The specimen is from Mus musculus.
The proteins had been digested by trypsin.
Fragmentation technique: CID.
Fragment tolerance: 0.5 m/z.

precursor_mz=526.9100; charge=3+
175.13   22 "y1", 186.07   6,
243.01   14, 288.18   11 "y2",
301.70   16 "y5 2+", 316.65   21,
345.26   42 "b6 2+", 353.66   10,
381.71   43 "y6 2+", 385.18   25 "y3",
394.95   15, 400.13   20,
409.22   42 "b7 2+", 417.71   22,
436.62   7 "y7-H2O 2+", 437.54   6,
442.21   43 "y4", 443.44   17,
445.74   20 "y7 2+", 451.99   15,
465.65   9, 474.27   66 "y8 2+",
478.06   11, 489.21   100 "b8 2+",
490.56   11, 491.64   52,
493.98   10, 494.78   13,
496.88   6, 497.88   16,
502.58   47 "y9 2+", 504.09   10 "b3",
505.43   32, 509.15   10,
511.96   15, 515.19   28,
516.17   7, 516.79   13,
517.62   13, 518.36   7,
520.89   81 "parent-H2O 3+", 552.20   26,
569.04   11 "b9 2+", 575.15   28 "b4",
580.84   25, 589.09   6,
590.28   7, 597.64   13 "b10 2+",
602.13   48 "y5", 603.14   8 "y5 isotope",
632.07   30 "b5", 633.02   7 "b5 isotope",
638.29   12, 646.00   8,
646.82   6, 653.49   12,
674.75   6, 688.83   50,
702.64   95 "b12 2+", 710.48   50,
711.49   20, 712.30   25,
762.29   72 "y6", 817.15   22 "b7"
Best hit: (+229.16)-GGC(+57.02)AGGQC(+57.02)C(+57.02)GPLR
Certainty: 0.99
Modifications: a TMT 6/10/11-plex tag on the N-terminus, carbamidomethylation on C3, carbamidomethylation on C8 and carbamidomethylation on C9 | Chemical formula: C58[13C]4H104N21[15N]O20S3 | Monoisotopic mass: 1577.7064 Da | Error: +1.1 ppm | Organism: Mus musculus | Precursor neutral mass: 1577.708 Da